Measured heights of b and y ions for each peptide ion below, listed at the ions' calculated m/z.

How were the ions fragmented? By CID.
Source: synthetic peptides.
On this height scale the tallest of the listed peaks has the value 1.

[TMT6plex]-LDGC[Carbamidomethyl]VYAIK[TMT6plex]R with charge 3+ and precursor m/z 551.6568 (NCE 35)
175.119 / 0.050 y1; 266.692 / 0.010 y2++; 323.234 / 0.010 y3++; 343.254 / 0.060 b1; 358.753 / 0.030 y4++; 440.284 / 0.030 y5++; 458.281 / 0.340 b2; 489.819 / 0.050 y6++; 515.303 / 1.000 b3; 532.377 / 0.160 y2
569.834 / 0.030 y7++; 598.345 / 0.900 y8++; 645.461 / 0.020 y3; 655.858 / 0.150 y9++; 675.333 / 0.140 b4; 716.498 / 0.030 y4; 739.926 / 0.510 b9++; 774.402 / 0.220 b5; 879.561 / 0.030 y5; 937.465 / 0.050 b6
1008.502 / 0.040 b7; 1121.586 / 0.020 b8; 1138.660 / 0.020 y7

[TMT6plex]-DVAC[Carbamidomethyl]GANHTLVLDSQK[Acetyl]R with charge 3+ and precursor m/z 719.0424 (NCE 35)
345.197 / 0.100 b1; 394.717 / 0.030 y6++; 444.266 / 0.050 b2; 473.283 / 0.120 y3; 515.303 / 0.110 b3; 527.750 / 0.490 b8++; 551.317 / 0.020 y9++; 560.315 / 0.730 y4; 578.274 / 0.720 b9++; 619.846 / 0.130 y10++
634.816 / 0.540 b10++; 675.342 / 0.690 y5; 676.868 / 0.330 y11++; 684.351 / 0.850 b11++; 732.355 / 0.110 b5; 740.897 / 0.120 y13++; 788.426 / 0.650 y6; 798.406 / 0.570 b13++; 803.392 / 0.160 b6; 820.912 / 0.070 y14++
841.922 / 0.060 b14++; 856.431 / 0.020 y15++; 887.495 / 0.600 y7; 905.965 / 0.140 y16++; 917.435 / 0.320 b7; 991.004 / 0.130 b16++; 1000.579 / 1.000 y8; 1054.494 / 0.030 b8; 1101.626 / 0.300 y9; 1238.685 / 0.020 y10

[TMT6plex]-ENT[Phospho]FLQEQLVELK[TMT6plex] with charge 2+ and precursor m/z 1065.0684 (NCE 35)
359.213 / 0.130 b1; 376.276 / 0.400 y1; 473.256 / 0.170 b2; 489.360 / 0.330 y2; 544.332 / 0.030 y7++; 608.361 / 0.020 y8++; 618.402 / 0.470 y3; 654.270 / 0.040 b3; 664.903 / 0.020 y9++; 717.471 / 0.340 y4
738.437 / 0.010 y10++; 801.338 / 0.070 b4; 828.944 / 0.020 y11++; 830.555 / 0.220 y5; 885.966 / 0.090 y12++; 914.422 / 0.330 b5; 958.613 / 0.350 y6; 1042.481 / 0.330 b6; 1087.656 / 0.340 y7; 1171.523 / 0.190 b7
1215.715 / 0.500 y8; 1299.582 / 0.080 b8; 1328.799 / 0.420 y9; 1412.666 / 0.120 b9; 1475.867 / 1.000 y10; 1511.734 / 0.210 b10; 1640.777 / 0.120 b11; 1656.881 / 0.100 y11; 1753.861 / 0.130 b12; 1770.924 / 0.030 y12

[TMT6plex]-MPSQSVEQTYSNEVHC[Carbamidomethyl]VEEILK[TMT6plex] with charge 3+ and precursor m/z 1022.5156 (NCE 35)
361.211 / 0.261 b1; 376.276 / 0.565 y1; 430.768 / 0.043 y5++; 458.263 / 0.043 b2; 489.360 / 0.522 y2; 545.295 / 0.087 b3; 602.444 / 0.391 y3; 628.847 / 0.304 y8++; 673.354 / 0.348 b4; 678.381 / 0.087 y9++
731.486 / 0.478 y4; 742.903 / 0.130 y10++; 760.386 / 0.174 b5; 843.440 / 0.217 y12++; 859.455 / 0.478 b6; 860.529 / 0.870 y5; 924.972 / 0.087 y13++; 959.597 / 0.783 y6; 973.959 / 0.870 b15++; 975.496 / 0.174 y14++
988.497 / 0.348 b7; 1039.525 / 0.217 y15++; 1053.975 / 0.435 b16++; 1104.046 / 0.348 y16++; 1116.556 / 0.348 b8; 1119.628 / 0.870 y7; 1153.580 / 0.043 y17++; 1168.030 / 0.522 b18++; 1197.096 / 0.087 y18++; 1217.603 / 0.304 b9
1232.552 / 0.565 b19++; 1256.687 / 0.913 y8; 1289.094 / 0.174 b20++; 1304.642 / 0.043 y20++; 1353.168 / 1.000 y21++; 1355.755 / 0.217 y9; 1380.667 / 0.174 b10; 1467.699 / 0.130 b11; 1484.798 / 0.087 y10; 1581.742 / 0.087 b12
1685.873 / 0.130 y12; 1710.784 / 0.217 b13; 1809.853 / 0.217 b14

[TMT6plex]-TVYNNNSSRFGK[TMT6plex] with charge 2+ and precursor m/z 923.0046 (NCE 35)
331.218 / 0.680 b1; 376.276 / 0.280 y1; 430.286 / 0.600 b2; 433.297 / 0.240 y2; 569.812 / 0.160 y8++; 580.366 / 0.520 y3; 593.350 / 0.760 b3; 626.833 / 0.080 y9++; 633.325 / 0.280 b9++; 707.393 / 0.440 b4
708.365 / 0.280 y10++; 735.370 / 0.360 b11++; 736.467 / 0.240 y4; 757.899 / 0.520 y11++; 821.435 / 0.440 b5; 823.499 / 0.440 y5; 910.531 / 0.400 y6; 935.478 / 0.280 b6; 1022.510 / 0.160 b7; 1024.574 / 0.320 y7
1109.542 / 0.160 b8; 1138.617 / 0.520 y8; 1252.660 / 0.840 y9; 1265.644 / 0.280 b9; 1412.712 / 0.080 b10; 1415.723 / 1.000 y10; 1469.733 / 0.160 b11; 1514.791 / 0.600 y11

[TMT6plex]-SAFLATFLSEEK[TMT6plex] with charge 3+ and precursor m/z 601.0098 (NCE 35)
317.202 / 0.017 b1; 317.684 / 0.017 y3++; 361.200 / 0.050 y4++; 376.276 / 0.817 y1; 388.239 / 0.017 b2; 417.742 / 0.067 y5++; 491.276 / 0.050 y6++; 505.318 / 1.000 y2; 535.308 / 0.033 b3; 541.800 / 0.267 y7++
577.319 / 0.067 y8++; 634.361 / 0.383 y3; 648.392 / 0.183 b4; 707.395 / 0.033 y10++; 719.429 / 0.167 b5; 721.393 / 0.600 y4; 820.477 / 0.167 b6; 834.477 / 0.083 y5; 967.545 / 0.167 b7; 1080.629 / 0.117 b8
1082.593 / 0.017 y7; 1167.661 / 0.033 b9

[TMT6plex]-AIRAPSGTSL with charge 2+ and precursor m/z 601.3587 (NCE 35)
219.134 / 0.130 y2; 301.207 / 0.180 b1; 320.182 / 0.010 y3; 369.745 / 0.040 b5++; 377.203 / 0.040 y4; 413.261 / 0.060 b6++; 414.291 / 0.190 b2; 441.772 / 0.100 b7++; 464.235 / 0.020 y5; 492.295 / 0.290 b8++
535.811 / 1.000 b9++; 561.288 / 0.580 y6; 570.393 / 0.530 b3; 632.325 / 0.170 y7; 641.430 / 0.180 b4; 788.426 / 0.230 y8; 825.514 / 0.070 b6; 882.536 / 0.080 b7; 901.510 / 0.390 y9; 983.584 / 0.120 b8
1070.616 / 0.030 b9

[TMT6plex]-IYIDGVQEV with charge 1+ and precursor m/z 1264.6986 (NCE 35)
506.318 / 0.150 b2; 619.402 / 0.160 b3; 734.429 / 1.000 b4; 791.450 / 0.260 b5; 890.518 / 0.490 b6; 922.452 / 0.040 y8; 1018.577 / 0.360 b7; 1147.620 / 0.600 b8

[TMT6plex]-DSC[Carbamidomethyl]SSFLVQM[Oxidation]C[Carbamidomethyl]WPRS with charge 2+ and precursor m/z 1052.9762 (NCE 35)
345.197 / 0.341 b1; 359.204 / 0.159 y3; 432.229 / 0.091 b2; 545.283 / 0.136 y4; 592.260 / 0.159 b3; 670.318 / 0.045 y10++; 679.292 / 0.159 b4; 705.314 / 0.182 y5; 713.834 / 0.023 y11++; 757.350 / 0.023 y12++
766.324 / 0.273 b5; 837.365 / 0.091 y13++; 852.349 / 0.205 y6; 880.881 / 0.114 y14++; 913.392 / 0.477 b6; 980.408 / 0.636 y7; 1000.455 / 0.659 b14++; 1026.476 / 0.818 b7; 1079.476 / 0.250 y8; 1125.545 / 1.000 b8
1192.560 / 0.205 y9; 1253.603 / 0.409 b9; 1339.629 / 0.091 y10; 1400.639 / 0.068 b10; 1426.661 / 0.114 y11; 1513.693 / 0.068 y12; 1560.669 / 0.068 b11; 1673.723 / 0.068 y13; 1746.749 / 0.136 b12; 1760.755 / 0.205 y14

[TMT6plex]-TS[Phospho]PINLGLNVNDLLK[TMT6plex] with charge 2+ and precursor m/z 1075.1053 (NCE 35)
331.218 / 0.093 b1; 376.276 / 0.628 y1; 489.360 / 0.326 y2; 498.216 / 0.279 b2; 522.816 / 0.081 y7++; 579.358 / 0.012 y8++; 595.269 / 0.023 b3; 602.444 / 0.651 y3; 607.869 / 0.023 y9++; 664.411 / 0.023 y10++
708.353 / 0.198 b4; 717.471 / 0.209 y4; 721.432 / 0.058 y11++; 777.974 / 0.058 y12++; 822.396 / 0.314 b5; 826.501 / 0.058 y13++; 831.514 / 0.267 y5; 930.582 / 0.442 y6; 935.480 / 0.512 b6; 992.502 / 0.244 b7
1044.625 / 0.977 y7; 1105.586 / 0.221 b8; 1157.709 / 0.244 y8; 1214.731 / 0.605 y9; 1219.629 / 0.209 b9; 1318.697 / 0.209 b10; 1327.815 / 0.430 y10; 1432.740 / 0.116 b11; 1441.858 / 0.384 y11; 1547.767 / 0.349 b12
1554.942 / 0.070 y12; 1651.994 / 1.000 y13; 1660.851 / 0.116 b13; 1773.935 / 0.128 b14; 1818.993 / 0.012 y14

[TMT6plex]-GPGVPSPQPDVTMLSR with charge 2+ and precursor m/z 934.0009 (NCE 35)
287.192 / 0.060 b1; 375.235 / 0.010 y3; 384.244 / 0.020 b2; 441.266 / 0.220 b3; 506.276 / 0.020 y4; 540.334 / 0.500 b4; 572.295 / 0.020 y10++; 607.323 / 0.040 y5; 664.337 / 0.030 y12++; 706.392 / 0.430 y6
724.419 / 0.120 b6; 790.909 / 0.030 y15++; 821.419 / 0.010 y7; 918.471 / 0.120 y8; 949.530 / 0.120 b8; 1143.583 / 0.190 y10; 1161.610 / 0.220 b10; 1230.615 / 0.040 y11; 1260.679 / 0.030 b11; 1327.667 / 1.000 y12
1361.726 / 0.010 b12; 1426.736 / 0.030 y13; 1483.757 / 0.020 y14; 1492.767 / 0.010 b13; 1580.810 / 0.070 y15; 1605.851 / 0.010 b14; 1692.883 / 0.020 b15

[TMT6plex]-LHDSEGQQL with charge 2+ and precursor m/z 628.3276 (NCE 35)
260.160 / 0.050 y2; 388.219 / 0.010 y3; 406.211 / 0.010 b5++; 434.722 / 0.020 b6++; 480.313 / 0.030 b2; 498.751 / 0.270 b7++; 562.780 / 1.000 b8++; 595.340 / 0.080 b3; 661.315 / 0.020 y6; 682.372 / 0.030 b4
811.415 / 0.090 b5; 868.436 / 0.070 b6; 996.495 / 0.220 b7